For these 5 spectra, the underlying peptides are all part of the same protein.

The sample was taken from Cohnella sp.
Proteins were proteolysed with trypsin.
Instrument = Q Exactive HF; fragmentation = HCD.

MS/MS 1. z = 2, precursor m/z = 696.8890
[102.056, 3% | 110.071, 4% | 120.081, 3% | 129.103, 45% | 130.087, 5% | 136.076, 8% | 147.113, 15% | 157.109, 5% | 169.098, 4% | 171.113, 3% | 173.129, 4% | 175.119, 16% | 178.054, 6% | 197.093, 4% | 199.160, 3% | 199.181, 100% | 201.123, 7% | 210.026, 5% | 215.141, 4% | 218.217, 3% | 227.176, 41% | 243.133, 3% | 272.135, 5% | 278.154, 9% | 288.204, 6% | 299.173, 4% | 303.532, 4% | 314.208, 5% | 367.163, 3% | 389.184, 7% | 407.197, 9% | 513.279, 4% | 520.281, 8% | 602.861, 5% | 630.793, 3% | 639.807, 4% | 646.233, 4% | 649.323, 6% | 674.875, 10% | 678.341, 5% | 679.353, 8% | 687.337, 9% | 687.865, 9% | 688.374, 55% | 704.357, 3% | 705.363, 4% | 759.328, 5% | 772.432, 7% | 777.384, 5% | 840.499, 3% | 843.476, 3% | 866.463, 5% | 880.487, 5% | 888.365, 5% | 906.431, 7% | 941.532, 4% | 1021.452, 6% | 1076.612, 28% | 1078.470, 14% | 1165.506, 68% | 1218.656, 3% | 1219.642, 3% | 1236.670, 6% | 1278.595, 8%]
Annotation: {"175.119": "y1 +R", "880.487": "y7", "1236.670": "y10 +INE", "513.279": "b4", "840.499": "b7 +LTL", "941.532": "b8 +T", "1218.656": "b10 +YN", "157.109": "y1-H2O", "272.135": "y2-NH3", "649.323": "y5-NH3", "1219.642": "y10-NH3", "687.865": "p-H2O(2+)", "688.374": "p-NH3(2+)", "102.056": "E immonium", "136.076": "Y immonium"}
Match: RINELTLTYNR
How sure: very likely
Probable co-eluting peptide: ILSGDEQEIEMK, charge 2, m/z 696.34; its peaks: y1 147.113, b2 227.176, y2 278.154, b3 314.208, y3 407.197, y4 520.281, y6 777.384, y7 906.431, y8 1021.452, y9 1078.470, y10 1165.506, y11 1278.595

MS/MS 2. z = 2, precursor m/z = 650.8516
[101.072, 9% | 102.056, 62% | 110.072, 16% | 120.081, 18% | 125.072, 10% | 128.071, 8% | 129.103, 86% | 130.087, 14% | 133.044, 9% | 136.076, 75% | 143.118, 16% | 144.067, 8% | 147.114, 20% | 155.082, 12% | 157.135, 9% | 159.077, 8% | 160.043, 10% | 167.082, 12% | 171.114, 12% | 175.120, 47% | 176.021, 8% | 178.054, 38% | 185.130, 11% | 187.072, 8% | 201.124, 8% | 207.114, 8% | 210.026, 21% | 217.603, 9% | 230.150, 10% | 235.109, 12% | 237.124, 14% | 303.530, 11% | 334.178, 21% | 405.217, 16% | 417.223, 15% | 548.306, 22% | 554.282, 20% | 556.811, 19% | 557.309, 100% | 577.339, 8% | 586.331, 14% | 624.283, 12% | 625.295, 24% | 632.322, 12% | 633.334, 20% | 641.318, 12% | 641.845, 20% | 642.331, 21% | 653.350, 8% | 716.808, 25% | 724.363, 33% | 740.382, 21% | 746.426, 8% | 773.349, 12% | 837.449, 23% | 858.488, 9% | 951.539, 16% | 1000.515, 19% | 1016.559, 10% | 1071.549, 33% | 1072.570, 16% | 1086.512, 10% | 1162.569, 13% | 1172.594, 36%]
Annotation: {"175.120": "y1 +R", "625.295": "y5", "837.449": "y7 +VI", "1000.515": "y8 +Y", "1071.549": "y9 +A", "1172.594": "y10 +T", "230.150": "b2 +KT", "641.845": "p-H2O(2+)", "642.331": "p-NH3(2+)", "334.178": "internal AYV", "120.081": "F immonium", "136.076": "Y immonium"}
Match: KTAYVIFTSDR
How sure: very likely
Alternative assignments: KTAYIVFTSDR [long shot]
These differ by one swap of neighbours.

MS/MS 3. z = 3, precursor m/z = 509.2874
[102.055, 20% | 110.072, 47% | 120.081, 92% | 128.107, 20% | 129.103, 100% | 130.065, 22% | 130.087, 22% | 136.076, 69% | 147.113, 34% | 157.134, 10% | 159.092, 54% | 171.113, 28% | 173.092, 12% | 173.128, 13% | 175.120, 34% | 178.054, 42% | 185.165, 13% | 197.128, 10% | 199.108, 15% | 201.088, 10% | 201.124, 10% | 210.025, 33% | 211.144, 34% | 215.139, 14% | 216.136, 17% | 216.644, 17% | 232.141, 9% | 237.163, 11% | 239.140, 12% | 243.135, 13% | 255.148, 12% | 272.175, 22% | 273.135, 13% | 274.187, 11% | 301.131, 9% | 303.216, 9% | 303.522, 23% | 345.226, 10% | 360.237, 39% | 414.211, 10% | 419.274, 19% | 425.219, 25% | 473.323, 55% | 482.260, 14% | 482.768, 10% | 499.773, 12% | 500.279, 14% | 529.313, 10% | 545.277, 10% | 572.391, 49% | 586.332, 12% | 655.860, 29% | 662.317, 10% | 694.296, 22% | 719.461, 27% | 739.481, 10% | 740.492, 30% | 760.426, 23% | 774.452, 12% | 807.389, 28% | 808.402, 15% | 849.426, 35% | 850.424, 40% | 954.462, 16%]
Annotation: {"147.113": "y1 +K", "303.216": "y2 +R", "360.237": "y3 +G", "473.323": "y4 +I", "237.163": "y4(2+)", "572.391": "y5 +V", "719.461": "y6 +F", "655.860": "y11(2+)", "216.136": "b2 +SK", "807.389": "b7", "954.462": "b8 +F", "129.103": "y1-H2O", "130.087": "y1-NH3", "199.108": "b2-NH3", "102.055": "E immonium", "120.081": "F immonium", "136.076": "Y immonium"}
Match: SKAEYDLFVIGRK
How sure: near certain

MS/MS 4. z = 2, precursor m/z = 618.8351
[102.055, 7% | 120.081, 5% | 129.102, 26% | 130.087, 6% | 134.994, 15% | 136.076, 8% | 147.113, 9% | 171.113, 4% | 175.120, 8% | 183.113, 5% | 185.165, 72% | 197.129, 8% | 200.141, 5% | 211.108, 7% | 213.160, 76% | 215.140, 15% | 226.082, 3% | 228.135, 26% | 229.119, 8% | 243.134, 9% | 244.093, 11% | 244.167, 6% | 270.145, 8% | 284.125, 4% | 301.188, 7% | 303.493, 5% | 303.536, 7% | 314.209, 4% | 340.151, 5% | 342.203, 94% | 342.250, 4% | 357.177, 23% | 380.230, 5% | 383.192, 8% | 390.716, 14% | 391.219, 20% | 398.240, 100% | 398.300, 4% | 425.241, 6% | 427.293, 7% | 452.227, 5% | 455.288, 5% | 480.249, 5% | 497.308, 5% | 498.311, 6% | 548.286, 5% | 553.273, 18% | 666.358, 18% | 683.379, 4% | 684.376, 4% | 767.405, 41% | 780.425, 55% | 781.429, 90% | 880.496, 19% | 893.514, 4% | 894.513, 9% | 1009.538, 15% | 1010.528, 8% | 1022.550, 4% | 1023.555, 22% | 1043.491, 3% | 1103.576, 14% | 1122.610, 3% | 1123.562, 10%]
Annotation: {"175.120": "y1 +R", "452.227": "y3 +YN", "553.273": "y4 +T", "666.358": "y5 +L", "767.405": "y6 +T", "880.496": "y7 +L", "1009.538": "y8 +E", "228.135": "b2 +IN", "357.177": "b3 +E", "211.108": "b2-NH3", "340.151": "b3-NH3", "200.141": "a2", "102.055": "E immonium", "136.076": "Y immonium"}
Match: INELTLTYNR
How sure: near certain

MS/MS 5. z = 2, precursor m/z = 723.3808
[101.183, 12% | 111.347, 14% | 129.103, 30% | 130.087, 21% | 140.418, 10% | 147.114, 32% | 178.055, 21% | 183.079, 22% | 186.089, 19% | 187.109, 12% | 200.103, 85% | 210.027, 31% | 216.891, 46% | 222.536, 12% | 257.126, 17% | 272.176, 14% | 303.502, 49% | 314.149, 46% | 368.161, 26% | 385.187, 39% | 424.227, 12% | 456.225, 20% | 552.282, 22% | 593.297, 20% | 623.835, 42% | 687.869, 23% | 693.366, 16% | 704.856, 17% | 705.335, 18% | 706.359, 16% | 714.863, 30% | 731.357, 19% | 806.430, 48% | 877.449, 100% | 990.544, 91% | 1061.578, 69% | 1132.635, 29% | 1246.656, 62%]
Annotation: {"147.114": "y1 +K", "593.297": "y5", "806.430": "y7 +GR", "877.449": "y8 +A", "990.544": "y9 +L", "1061.578": "y10 +A", "1132.635": "y11 +A", "1246.656": "y12 +N", "623.835": "y12(2+)", "687.869": "y13(2+) +Q", "200.103": "b2 +AQ", "314.149": "b3 +N", "385.187": "b4 +A", "456.225": "b5 +A", "129.103": "y1-H2O", "130.087": "y1-NH3", "183.079": "b2-NH3", "368.161": "b4-NH3", "552.282": "b6-NH3", "714.863": "p-NH3(2+)", "186.089": "internal NA", "257.126": "internal NAA"}
Match: AQNAALAGRPYADK
How sure: near certain

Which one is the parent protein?
ATP synthase gamma chain (atpG, A0ABT6TTS4, Cohnella hashimotonis).

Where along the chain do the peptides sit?
AQNAALAGRPYADK (36-49), KTAYVIFTSDR (76-86), SKAEYDLFVIGRK (110-122), RINELTLTYNR (260-270), INELTLTYNR (261-270).

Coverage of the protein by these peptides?
Coverage: 49 of 291 residues, 17%.